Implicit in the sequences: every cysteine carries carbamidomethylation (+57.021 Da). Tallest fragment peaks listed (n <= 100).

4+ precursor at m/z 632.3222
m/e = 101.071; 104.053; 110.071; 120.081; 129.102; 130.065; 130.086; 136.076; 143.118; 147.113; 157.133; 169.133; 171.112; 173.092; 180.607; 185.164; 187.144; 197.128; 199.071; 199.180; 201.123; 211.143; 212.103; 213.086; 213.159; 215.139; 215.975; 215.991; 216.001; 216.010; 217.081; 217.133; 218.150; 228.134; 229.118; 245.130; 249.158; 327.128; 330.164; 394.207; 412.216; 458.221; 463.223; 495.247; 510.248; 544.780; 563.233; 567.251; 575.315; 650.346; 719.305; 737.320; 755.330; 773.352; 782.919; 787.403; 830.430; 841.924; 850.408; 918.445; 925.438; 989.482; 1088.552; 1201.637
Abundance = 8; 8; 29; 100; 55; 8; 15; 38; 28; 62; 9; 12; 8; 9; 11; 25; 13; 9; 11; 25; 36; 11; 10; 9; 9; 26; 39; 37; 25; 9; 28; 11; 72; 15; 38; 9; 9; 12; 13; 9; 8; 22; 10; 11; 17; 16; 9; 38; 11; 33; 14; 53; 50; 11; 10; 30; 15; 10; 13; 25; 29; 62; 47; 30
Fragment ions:
104.053,immonium M
110.071,immonium H
120.081,immonium F
129.102,y1-18
130.086,y1-17
143.118,int LG-28
147.113,y1
171.112,int LG
173.092,int AT
185.164,int IV-28
187.144,int TL-28
197.128,int TL-18
199.071,int TD-18
201.123,y2-17
213.159,int IV
215.139,int TL
217.081,int TD
218.150,y2
229.118,int DI
330.164,int TDI
394.207,y7^2+
463.223,b10^2+
495.247,y9^2+
544.780,y10^2+
567.251,b6
650.346,y6
737.320,b8-18
755.330,b8
787.403,y7
850.408,b9-18
918.445,y8
925.438,b10
989.482,y9
1088.552,y10
1201.637,y11
Suggested sequence: N(deam)GGHLSSTLGATDIIVAMHAVFDAK, low; N(deam)GGHLSSTLGATDLIVAMHAVFDAK, low
Observed mass: 2525.260 Da

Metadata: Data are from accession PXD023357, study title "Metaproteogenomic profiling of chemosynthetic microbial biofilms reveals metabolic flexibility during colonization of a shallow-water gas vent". Proteins extracted in Laemmli buffer with DTT, sonication, 95 °C, then urea; SDS-PAGE in-gel tryptic digest; label-free nanoLC-MS/MS on C18 with Q Exactive HF, data-dependent top-20 HCD; X!Tandem search against metagenomes. Sample conditions: organism: microbial mat metagenome (Epsilon- and Gammaproteobacteria); material: filamentous microbial biofilm; setting: shallow-water marine gas vent, about 3 m depth; extract: total protein, Laemmli buffer and urea, in-gel trypsin digest; method: label-free nanoLC-MS/MS, C18, Q Exactive HF, data-dependent acquisition. Protease used: trypsin.